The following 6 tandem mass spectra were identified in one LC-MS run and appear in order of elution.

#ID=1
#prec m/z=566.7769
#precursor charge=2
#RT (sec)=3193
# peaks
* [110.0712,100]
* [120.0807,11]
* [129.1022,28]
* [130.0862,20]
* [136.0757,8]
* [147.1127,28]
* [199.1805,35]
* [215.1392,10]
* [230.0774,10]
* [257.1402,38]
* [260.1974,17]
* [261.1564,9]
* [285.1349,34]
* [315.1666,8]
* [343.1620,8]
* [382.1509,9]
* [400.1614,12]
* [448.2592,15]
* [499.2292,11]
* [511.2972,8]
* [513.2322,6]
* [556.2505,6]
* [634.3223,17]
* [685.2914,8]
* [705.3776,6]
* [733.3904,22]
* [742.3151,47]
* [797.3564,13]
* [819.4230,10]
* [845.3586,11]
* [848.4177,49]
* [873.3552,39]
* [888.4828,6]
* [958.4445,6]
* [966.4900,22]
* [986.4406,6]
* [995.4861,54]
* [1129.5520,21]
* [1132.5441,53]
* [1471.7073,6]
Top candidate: HFDVGEGMLK, 0.99
What each peak is:
imm H	110.0712
y9	995.4861
p	1132.5441
y8	848.4177
b7	742.3151
b8	873.3552
a2	257.1402
b2	285.1349
y1	147.1127
y1-H2O	129.1022
y7	733.3904
y1-NH3	130.0862
y6	634.3223
y2	260.1974
y4	448.2592
b3	400.1614
b4	499.2292
imm F	120.0807
a8	845.3586
b3-H2O	382.1509
int. VGEG	343.1620
b6	685.2914
a9	958.4445
b9	986.4406
b5	556.2505
Likely interfering peptide: LIGGDLYFNGHHINK/3 at m/z 566.63, with y2 261.1564, y4 511.2972, y6 705.3776, y7 819.4230, y8 966.4900, y9 1129.5520, y13 1471.7073

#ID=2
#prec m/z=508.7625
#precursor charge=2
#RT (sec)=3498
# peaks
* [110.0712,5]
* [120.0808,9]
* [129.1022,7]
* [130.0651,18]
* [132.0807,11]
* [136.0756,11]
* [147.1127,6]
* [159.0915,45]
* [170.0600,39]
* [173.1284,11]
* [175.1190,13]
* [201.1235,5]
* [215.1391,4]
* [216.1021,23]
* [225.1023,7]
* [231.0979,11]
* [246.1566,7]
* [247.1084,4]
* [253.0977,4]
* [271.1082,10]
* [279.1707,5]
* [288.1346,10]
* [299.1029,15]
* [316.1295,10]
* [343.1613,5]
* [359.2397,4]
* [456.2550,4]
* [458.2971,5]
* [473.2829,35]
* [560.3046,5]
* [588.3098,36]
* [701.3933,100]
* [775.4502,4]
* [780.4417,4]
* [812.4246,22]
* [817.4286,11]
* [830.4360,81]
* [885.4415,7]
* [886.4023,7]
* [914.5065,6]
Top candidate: WELDNIAR, 0.99
What each peak is:
y6	701.3933
y7	830.4360
imm W	159.0915
y5	588.3098
y4	473.2829
y7-H2O	812.4246
y1	175.1190
b2	316.1295
a2	288.1346
y2	246.1566
int. LDN	343.1613
y3	359.2397
y4-NH3	456.2550

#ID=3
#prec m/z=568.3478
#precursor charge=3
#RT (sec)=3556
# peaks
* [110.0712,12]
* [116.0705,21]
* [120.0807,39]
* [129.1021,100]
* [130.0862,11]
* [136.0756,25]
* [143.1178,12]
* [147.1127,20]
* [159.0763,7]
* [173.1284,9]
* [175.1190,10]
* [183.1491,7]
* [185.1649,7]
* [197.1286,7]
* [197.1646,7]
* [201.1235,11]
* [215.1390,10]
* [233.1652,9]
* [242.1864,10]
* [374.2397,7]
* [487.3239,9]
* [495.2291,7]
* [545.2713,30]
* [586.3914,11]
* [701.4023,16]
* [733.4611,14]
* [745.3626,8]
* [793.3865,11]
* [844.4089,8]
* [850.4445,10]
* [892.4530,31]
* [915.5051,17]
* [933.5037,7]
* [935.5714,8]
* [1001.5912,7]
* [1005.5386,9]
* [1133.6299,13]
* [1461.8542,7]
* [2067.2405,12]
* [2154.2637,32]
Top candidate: IKLTVFTAKPGMVIGK, 0.90
What each peak is:
y1-H2O	129.1021
imm F	120.0807
y1	147.1127
y7	701.4023
y1-NH3	130.0862
b2	242.1864
y14	1461.8542
y10	1001.5912
Likely interfering peptide: KIVTFPWDK/2 at m/z 567.32, with y4 545.2713, y6 793.3865, y7 892.4530, y8 1005.5386

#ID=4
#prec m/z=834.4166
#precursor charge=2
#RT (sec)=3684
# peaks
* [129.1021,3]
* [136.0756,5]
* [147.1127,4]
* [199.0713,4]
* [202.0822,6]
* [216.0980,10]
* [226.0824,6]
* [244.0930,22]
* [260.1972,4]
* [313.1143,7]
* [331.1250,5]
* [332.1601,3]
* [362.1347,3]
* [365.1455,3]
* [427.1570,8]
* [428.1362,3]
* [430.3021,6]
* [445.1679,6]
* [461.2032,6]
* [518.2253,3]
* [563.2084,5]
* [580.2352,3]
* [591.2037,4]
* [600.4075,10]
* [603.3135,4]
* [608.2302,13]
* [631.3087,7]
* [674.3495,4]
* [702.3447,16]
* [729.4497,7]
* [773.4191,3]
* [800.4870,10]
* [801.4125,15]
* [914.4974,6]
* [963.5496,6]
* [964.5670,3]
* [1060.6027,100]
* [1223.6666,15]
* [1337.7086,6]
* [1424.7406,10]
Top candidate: NESNYPYAEGLAVIK, 0.99
What each peak is:
y10	1060.6027
b2	244.0930
y11	1223.6666
b5	608.2302
a2	216.0980
y13	1424.7406
y8	800.4870
y6	600.4075
b4-H2O	427.1570
y7	729.4497
b3-H2O	313.1143
int. PYAEGL	631.3087
int. PYAE	461.2032
y9	963.5496
y4	430.3021
b2-H2O	226.0824
y12	1337.7086
b4	445.1679
int. SN	202.0822
b3	331.1250
imm Y	136.0756
y2	260.1972
b5-NH3	591.2037
y1	147.1127
int. PYA	332.1601
int. SNY	365.1455
a5	580.2352
y1-H2O	129.1021
b4-NH3	428.1362
int. PYAEG	518.2253

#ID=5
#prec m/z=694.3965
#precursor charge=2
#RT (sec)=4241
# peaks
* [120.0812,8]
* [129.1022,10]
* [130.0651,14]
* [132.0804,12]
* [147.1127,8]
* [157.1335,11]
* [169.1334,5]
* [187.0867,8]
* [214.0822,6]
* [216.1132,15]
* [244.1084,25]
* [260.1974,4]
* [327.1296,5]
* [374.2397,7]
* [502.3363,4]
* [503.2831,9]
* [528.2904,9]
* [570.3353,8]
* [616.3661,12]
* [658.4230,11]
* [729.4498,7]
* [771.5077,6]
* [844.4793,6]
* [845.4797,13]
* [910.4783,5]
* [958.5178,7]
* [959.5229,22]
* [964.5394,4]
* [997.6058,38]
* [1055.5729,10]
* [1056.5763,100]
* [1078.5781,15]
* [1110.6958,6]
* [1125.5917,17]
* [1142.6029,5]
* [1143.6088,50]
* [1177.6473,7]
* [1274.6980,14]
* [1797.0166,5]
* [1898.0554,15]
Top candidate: LPVNFDVETIIK, 0.90
What each peak is:
y9	1078.5781
y11	1274.6980
y1-H2O	129.1022
y1	147.1127
imm F	120.0812
y10	1177.6473
y2	260.1974
y8	964.5394
Likely interfering peptide: AITDNLSEKLPELGVTILR/3 at m/z 694.73, with y4 502.3363, y6 658.4230, y7 771.5077, y9 997.6058, y10 1110.6958, y16 1797.0166, y17 1898.0554

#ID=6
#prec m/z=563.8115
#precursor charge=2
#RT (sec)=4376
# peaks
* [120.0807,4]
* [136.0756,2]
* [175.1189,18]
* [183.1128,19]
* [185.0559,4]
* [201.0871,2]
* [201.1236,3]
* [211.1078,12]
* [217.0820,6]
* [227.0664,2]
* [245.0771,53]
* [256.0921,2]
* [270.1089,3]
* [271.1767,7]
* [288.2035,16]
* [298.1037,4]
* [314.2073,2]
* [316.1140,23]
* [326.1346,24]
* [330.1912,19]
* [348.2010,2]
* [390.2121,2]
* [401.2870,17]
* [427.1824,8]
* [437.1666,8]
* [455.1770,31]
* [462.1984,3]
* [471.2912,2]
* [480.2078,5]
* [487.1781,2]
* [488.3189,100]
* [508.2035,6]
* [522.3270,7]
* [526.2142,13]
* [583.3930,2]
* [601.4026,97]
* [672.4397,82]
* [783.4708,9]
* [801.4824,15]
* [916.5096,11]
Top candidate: [Gln->pyro-Glu]-QVDEALSILR, 0.99
What each peak is:
y4	488.3189
y5	601.4026
y6	672.4397
int. DE	245.0771
b4	455.1770
b3	326.1346
int. DEA	316.1140
a2	183.1128
y1	175.1189
y3	401.2870
y2	288.2035
y7	801.4824
b5	526.2142
b2	211.1078
y8	916.5096
y7-H2O	783.4708
b4-H2O	437.1666
a4	427.1824
y2-NH3	271.1767
b5-H2O	508.2035
int. DE-CO	217.0820
int. DEA-H2O	298.1037
int. LS	201.1236
y5-H2O	583.3930
int. EA	201.0871
int. LSI	314.2073
y4-NH3	471.2912
int. DE-H2O	227.0664

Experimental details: Proteolytic enzyme: trypsin. Acquisition instrument: Orbitrap Exploris 480.